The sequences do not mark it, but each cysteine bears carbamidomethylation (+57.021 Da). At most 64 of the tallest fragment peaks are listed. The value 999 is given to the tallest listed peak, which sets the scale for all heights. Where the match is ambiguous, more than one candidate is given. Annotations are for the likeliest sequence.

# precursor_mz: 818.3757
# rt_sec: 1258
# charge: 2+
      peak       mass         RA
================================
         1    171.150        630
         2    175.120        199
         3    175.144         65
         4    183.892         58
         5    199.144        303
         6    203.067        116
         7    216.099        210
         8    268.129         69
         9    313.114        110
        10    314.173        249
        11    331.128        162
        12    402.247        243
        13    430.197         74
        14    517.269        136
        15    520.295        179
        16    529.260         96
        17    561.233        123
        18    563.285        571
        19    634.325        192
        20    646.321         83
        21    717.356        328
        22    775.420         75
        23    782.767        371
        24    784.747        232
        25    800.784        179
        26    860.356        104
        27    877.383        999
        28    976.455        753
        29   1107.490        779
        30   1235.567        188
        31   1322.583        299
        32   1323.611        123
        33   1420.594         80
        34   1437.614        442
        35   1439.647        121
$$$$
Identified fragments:
175.120	y1
402.247	y3
517.269	y4
646.321	y5
717.356	y6
877.383	y7
976.455	y8
1107.490	y9
1235.567	y10
1322.583	y11
1437.614	y12
199.144	b2
314.173	b3
529.260	b5
860.356	y7-NH3
430.197	y7-H2O 2+
1420.594	y12-NH3
171.150	a2
203.067	internal DS
216.099	internal SQ
313.114	internal DSQ-H2O
331.128	internal DSQ
Peptide call: VVDSQMVCAEDLNR
Match probability: 99%
Also possible: -
Calculated mass: 1634.7392 Da; Intensity explained: 74%; Cleavages seen: 11 of 13; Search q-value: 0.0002; Observed mass: 1634.737 Da

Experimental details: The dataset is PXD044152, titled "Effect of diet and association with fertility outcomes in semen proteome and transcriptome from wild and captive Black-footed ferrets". In terms of species, the sample is from Mustela nigripes. Conditions of this sample: material: semen (pooled by diet group); method: C18 nanoLC 60 min, Orbitrap Exploris 480, data-dependent acquisition. Digest: trypsin.